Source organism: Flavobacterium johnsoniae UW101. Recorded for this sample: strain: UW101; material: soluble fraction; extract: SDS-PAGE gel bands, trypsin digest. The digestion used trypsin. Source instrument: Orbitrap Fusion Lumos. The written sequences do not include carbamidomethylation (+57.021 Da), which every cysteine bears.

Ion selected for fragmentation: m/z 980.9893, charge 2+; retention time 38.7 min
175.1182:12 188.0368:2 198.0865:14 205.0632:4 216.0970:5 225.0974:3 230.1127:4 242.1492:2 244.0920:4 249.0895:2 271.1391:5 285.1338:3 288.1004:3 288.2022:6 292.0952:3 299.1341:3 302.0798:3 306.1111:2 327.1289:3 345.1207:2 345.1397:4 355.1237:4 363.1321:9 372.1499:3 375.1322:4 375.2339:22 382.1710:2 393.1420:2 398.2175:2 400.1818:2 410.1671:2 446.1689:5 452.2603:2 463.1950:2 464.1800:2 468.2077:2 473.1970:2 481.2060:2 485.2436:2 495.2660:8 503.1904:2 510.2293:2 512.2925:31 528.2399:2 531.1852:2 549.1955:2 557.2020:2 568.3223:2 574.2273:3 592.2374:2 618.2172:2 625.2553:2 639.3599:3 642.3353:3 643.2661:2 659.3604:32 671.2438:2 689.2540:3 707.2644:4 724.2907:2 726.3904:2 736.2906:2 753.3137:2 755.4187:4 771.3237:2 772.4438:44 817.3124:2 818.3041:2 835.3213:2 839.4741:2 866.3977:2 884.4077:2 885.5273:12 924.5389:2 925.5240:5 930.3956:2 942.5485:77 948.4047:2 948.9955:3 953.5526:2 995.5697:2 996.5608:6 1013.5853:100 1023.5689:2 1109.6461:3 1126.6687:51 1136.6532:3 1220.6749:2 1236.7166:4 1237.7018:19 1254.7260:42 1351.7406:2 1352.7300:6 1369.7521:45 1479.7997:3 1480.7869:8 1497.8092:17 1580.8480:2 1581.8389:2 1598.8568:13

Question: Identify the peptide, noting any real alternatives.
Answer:
- ASGM(+15.99)TQDQLAGILFHSLR (very strong, 99%)

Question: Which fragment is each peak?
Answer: 1013.5853 -> y9, 942.5485 -> y8, 1126.6687 -> y10, 1369.7521 -> y12, 772.4438 -> y6, 1254.7260 -> y11, 659.3604 -> y5, 512.2925 -> y4, 375.2339 -> y3, 1237.7018 -> y11-NH3, 1497.8092 -> y13, 198.0865 -> b3-H2O, 1598.8568 -> y14, 175.1182 -> y1, 885.5273 -> y7, 363.1321 -> b4, 495.2660 -> y4-NH3, 1480.7869 -> y13-NH3, 288.2022 -> y2, 996.5608 -> y9-NH3, 1352.7300 -> y12-NH3, 446.1689 -> b5-H2O, 925.5240 -> y8-NH3, 216.0970 -> b3, 1236.7166 -> y11-H2O, 707.2644 -> b7, 244.0920 -> int QD, 345.1397 -> int TQD, 230.1127 -> int TQ, 755.4187 -> y6-NH3, 205.0632 -> int GM(+15.99), 292.0952 -> int SGM(+15.99), 285.1338 -> int FH, 642.3353 -> y5-NH3, 299.1341 -> b4-CH4SO, 1109.6461 -> y10-NH3, 574.2273 -> b6-H2O, 689.2540 -> b7-H2O, 288.1004 -> int GM(+15.99)T-H2O, 327.1289 -> int TQD-H2O, 948.9955 -> parent-CH4SO++, 1479.7997 -> y13-H2O, 225.0974 -> int HS, 372.1499 -> int QDQ, 1581.8389 -> y14-NH3, 995.5697 -> y9-H2O, 306.1111 -> int GM(+15.99)T, 592.2374 -> b6, 345.1207 -> b4-H2O, 398.2175 -> int LFH, 473.1970 -> int TQDQ, 464.1800 -> b5, 643.2661 -> b7-CH4SO, 817.3124 -> b8-H2O, 948.4047 -> b9, 1351.7406 -> y12-H2O, 930.3956 -> b9-H2O, 528.2399 -> b6-CH4SO, 835.3213 -> b8, 884.4077 -> b9-CH4SO, 400.1818 -> b5-CH4SO, 771.3237 -> b8-CH4SO, 393.1420 -> int SGM(+15.99)T, 249.0895 -> int M(+15.99)T, 242.1492 -> int QL, 924.5389 -> y8-H2O, 1580.8480 -> y14-H2O

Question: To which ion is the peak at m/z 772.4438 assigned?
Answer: For m/z 772.4438, the assignment is y6: the last 6 residues (LFHSLR), charge 1+.